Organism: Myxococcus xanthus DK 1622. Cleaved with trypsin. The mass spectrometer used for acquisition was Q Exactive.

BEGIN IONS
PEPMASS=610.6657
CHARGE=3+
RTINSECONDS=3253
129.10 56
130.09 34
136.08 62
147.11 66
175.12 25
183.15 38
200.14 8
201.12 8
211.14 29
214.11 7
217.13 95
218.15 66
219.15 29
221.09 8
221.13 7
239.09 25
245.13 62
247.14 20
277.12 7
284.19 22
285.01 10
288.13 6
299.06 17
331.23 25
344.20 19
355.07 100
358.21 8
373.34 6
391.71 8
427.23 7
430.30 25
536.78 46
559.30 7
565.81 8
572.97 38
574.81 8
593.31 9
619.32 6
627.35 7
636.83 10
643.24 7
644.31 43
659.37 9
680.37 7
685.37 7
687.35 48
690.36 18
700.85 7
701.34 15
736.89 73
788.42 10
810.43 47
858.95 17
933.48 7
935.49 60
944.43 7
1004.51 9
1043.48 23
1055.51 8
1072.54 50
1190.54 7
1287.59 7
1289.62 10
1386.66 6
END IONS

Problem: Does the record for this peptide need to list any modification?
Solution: No modification to report.

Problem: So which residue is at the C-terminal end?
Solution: Residue: lysine (K).

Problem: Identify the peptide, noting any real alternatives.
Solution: LPFVTSLHFENDVLAK - 99%

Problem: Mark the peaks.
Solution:
217.13,PF-CO internal
736.89,y13²⁺
218.15,y2
147.11,y1
245.13,PF internal
935.49,y8
129.10,y1-H2O
1072.54,y9
687.35,y12²⁺
810.43,y14²⁺
536.78,y9²⁺
183.15,a2
572.97,y15³⁺
130.09,y1-NH3
211.14,b2
219.15,FV-CO internal
331.23,y3
430.30,y4
247.14,FV internal
344.20,PFV internal
858.95,y15²⁺
788.42,y7
636.83,y11²⁺
593.31,y10²⁺
659.37,y6
200.14,y2-H2O
201.12,y2-NH3
358.21,b3
1055.51,y9-NH3
277.12,FE internal
627.35,b6-H2O
700.85,b12²⁺